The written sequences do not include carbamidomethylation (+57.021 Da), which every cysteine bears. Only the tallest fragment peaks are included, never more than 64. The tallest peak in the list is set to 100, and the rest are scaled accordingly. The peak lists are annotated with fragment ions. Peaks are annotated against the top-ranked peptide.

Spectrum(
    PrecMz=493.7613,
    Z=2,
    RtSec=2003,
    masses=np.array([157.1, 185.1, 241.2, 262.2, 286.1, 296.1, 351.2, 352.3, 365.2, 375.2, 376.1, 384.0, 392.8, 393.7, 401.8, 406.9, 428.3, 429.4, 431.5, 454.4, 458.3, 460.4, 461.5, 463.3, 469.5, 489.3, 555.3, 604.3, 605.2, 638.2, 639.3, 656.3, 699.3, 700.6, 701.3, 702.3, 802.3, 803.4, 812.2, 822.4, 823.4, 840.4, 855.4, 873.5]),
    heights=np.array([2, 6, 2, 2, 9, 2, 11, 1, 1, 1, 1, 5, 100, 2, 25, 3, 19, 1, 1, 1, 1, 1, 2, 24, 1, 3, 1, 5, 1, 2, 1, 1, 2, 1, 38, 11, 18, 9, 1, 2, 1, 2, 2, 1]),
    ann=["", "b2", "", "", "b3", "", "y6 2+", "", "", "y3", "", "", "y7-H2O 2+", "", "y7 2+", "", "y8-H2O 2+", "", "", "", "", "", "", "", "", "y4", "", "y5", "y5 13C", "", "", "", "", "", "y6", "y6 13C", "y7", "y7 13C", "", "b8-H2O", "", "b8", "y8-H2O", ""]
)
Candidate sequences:
#1 LATPDNIDK: 99%
Formula: C42H71N11O16 | Matched intensity: 79% | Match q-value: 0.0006 | Protein's organism: Trypanosoma cruzi | Neutral mass: 985.508 Da

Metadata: The material is from Trypanosoma cruzi Dm28c. Sample conditions: strain: Dm28c; treatment: pull-down bait TcSub2. Protease used: trypsin. Tandem mass spectra were obtained on LTQ Orbitrap XL ETD. Fragment m/z values are accurate only to about 0.5.